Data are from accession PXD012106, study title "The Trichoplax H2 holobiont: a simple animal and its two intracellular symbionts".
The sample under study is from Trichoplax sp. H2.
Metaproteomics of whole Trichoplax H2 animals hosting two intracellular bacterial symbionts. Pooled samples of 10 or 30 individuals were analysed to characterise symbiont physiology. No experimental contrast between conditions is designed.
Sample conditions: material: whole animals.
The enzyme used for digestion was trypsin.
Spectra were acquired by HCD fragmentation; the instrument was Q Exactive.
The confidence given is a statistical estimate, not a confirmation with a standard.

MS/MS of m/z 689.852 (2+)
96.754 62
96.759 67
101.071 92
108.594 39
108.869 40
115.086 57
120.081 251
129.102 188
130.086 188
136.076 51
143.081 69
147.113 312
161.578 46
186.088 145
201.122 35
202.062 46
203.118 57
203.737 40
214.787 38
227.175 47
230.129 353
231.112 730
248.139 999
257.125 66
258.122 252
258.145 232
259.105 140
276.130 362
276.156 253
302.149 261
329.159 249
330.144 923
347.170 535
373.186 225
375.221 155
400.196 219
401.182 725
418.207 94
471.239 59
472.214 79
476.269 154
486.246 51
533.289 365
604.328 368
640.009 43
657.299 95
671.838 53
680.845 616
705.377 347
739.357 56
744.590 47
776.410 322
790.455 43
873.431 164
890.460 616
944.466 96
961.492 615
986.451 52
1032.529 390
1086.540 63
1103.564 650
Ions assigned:
mz,ion
147.113,y1
276.156,y2
375.221,y3
476.269,y4
533.289,y5
604.328,y6
705.377,y7
776.410,y8
890.460,y9
961.492,y10
1032.529,y11
276.130,b2
347.170,b3
418.207,b4
129.102,y1-H2O
130.086,y1-NH3
258.145,y2-H2O
873.431,y9-NH3
944.466,y10-NH3
258.122,b2-H2O
259.105,b2-NH3
329.159,b3-H2O
330.144,b3-NH3
400.196,b4-H2O
401.182,b4-NH3
471.239,b5-H2O
472.214,b5-NH3
657.299,b7-NH3
986.451,b11-H2O
101.071,a1
248.139,a2
680.845,p-H2O²⁺
115.086,AA-CO internal
143.081,AA internal
186.088,AN internal
201.122,TV internal
257.125,AAN internal
120.081,immonium F
Proposed peptide: QFAAANATAGTVEK
Confidence in the match: 0.99
PTMs: none
Bond coverage: 12 of 13
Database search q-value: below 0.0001
Observed mass: 1377.689 Da
Order not fixed by the main ion series: Q1-F2